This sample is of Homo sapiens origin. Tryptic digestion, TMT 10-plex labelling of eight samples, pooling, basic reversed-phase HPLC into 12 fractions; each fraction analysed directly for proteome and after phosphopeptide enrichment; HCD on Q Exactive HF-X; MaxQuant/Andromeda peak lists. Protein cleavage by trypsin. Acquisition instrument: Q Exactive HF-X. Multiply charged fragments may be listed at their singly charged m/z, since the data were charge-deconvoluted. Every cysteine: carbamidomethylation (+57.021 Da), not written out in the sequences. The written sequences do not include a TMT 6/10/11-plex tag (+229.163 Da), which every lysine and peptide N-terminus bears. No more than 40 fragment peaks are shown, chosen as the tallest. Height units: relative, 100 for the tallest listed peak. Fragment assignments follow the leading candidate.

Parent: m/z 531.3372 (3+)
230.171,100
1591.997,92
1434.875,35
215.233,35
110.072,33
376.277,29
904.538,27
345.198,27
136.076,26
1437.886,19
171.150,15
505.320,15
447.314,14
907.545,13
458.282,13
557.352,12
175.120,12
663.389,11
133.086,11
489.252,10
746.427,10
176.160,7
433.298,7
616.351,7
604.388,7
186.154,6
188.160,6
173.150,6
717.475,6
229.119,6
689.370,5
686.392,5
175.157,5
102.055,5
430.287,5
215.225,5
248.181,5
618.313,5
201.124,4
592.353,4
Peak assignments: {"y1 +K": 376.277, "y2 +G": 433.298, "b3 +GSD": 489.252, "b5 +SL": 689.370, "precursor": 1591.997, "whole tag": 230.171}
Putative peptide: GSDSLIKGK, probability 90%
Mods: only the fixed ones
Molecular formula: C62[13C]12H129N14[15N]3O20
Precursor error: -1.0 ppm
Share of listed intensity explained: 37%
Cleavages seen: 4 of 8
Protein: Prohibitin-2 (PHB2, Q99623)
Residues: 290-298
Taxon: Homo sapiens
Measured neutral mass: 1590.990 Da